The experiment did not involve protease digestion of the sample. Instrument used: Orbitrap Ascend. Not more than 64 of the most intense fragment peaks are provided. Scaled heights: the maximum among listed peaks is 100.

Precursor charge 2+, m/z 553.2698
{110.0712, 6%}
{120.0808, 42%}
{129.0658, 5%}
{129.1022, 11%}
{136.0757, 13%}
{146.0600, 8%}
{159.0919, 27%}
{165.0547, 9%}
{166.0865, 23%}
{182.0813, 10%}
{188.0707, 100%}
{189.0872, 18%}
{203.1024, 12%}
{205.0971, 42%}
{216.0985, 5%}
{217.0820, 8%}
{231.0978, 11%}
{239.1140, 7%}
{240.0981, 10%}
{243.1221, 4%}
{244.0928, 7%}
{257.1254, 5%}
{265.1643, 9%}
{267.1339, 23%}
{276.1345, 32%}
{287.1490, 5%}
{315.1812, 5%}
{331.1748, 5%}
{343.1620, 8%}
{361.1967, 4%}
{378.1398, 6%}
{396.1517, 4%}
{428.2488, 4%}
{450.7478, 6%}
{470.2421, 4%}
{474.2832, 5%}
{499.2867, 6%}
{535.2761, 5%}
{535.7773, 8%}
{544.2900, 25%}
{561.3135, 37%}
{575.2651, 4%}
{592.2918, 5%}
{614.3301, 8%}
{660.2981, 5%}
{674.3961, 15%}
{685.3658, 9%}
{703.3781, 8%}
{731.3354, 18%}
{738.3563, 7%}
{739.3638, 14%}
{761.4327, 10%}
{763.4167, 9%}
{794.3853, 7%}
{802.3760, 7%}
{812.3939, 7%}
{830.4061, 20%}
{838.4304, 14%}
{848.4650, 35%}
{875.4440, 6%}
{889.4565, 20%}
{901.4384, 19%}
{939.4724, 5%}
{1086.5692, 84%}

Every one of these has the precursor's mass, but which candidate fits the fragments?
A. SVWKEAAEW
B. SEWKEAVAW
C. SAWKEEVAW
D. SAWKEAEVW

SEWKEAVAW, option B. Matching b and y ions: 2 for A, 9 for B, 5 for C and 3 for D.

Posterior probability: 0.99
Matched peaks:
- immonium W, 159.0919
- a2, 189.0872
- y1, 205.0971
- b2, 217.0820
- b4-18^2+, 257.1254
- y2, 276.1345
- internal-KEAV, 428.2488
- b5, 660.2981
- y6-18, 685.3658
- y6, 703.3781
- b6, 731.3354
- b7-18, 812.3939
- b7, 830.4061
- y7, 889.4565
- b8, 901.4384